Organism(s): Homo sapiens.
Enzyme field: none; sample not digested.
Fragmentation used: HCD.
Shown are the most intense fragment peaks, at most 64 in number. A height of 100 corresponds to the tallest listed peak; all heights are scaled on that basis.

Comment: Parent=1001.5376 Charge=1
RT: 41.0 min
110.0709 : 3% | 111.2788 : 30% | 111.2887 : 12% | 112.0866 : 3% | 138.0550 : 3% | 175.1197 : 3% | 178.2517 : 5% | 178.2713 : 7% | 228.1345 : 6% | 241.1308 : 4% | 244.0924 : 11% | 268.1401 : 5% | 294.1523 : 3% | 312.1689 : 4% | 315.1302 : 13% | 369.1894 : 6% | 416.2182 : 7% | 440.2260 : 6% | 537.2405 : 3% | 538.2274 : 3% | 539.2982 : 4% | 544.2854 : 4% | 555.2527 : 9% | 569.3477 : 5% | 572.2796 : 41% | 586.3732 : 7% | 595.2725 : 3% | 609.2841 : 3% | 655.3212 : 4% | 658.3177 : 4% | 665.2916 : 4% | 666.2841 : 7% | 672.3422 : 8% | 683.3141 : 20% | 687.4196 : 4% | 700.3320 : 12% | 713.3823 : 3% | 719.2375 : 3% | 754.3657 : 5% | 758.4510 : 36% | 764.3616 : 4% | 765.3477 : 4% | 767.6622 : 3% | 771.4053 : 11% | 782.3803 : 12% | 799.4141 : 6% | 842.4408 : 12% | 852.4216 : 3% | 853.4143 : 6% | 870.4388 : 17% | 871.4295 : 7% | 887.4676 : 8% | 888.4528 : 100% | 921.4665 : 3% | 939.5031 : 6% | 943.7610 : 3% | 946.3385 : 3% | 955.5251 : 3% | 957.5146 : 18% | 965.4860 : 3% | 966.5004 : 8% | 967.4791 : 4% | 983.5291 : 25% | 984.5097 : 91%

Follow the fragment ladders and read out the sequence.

The neutral mass of the precursor (m/z 1001.5376, 1+) is 1000.530 Da.

From a start of water plus a proton (19.018), the y ions read from the C-terminal end:
y(n) 586.3732: +567.3554 = residues not identified by this step
y(n) 687.4196: +101.0464 = T
y(n) 758.4510: +71.0314 = A
From the end of the y ladder to the whole peptide (MH+): 243.09 = a gap that may be D + Q, or E + N, or G + W (this step gives no order)

b ions in order from the N-terminus, measured from a proton (1.007):
b2 244.0924: +243.0851 = a gap that may be D + Q, or E + N, or G + W (this step gives no order)
b3 315.1302: +71.0378 = A
b5 572.2796: +257.1494 = a gap that may be E + K, or R + T (this step gives no order)
b6 700.3320: +128.0524 = Q
b7 799.4141: +99.0821 = V
b8 870.4388: +71.0247 = A
MH+ - H2O - last b ion: 113.09 = L/I

Joining the ladders at b 572.2796 and y 586.3732: 156.11 = R

Together the steps give (243.0851 Da)ATRQVAL, with each open stretch written as its mass. Each L may be isoleucine.

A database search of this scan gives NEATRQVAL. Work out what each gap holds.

NE weighs 243.086, for the gap of 243.0851.
The peptide's calculated mass is 1000.530 Da.

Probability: 99%
Identified fragments: 112.0866 (R-NH3 immonium) | 228.1345 (int QV) | 244.0924 (b2) | 315.1302 (b3) | 544.2854 (a5) | 555.2527 (b5-NH3) | 569.3477 (y5-NH3) | 572.2796 (b5) | 586.3732 (y5) | 672.3422 (a6) | 683.3141 (b6-NH3) | 687.4196 (y6) | 700.3320 (b6) | 758.4510 (y7) | 782.3803 (b7-NH3) | 799.4141 (b7) | 852.4216 (b8-H2O) | 853.4143 (b8-NH3) | 870.4388 (b8) | 983.5291 (prec-H2O) | 984.5097 (prec-NH3)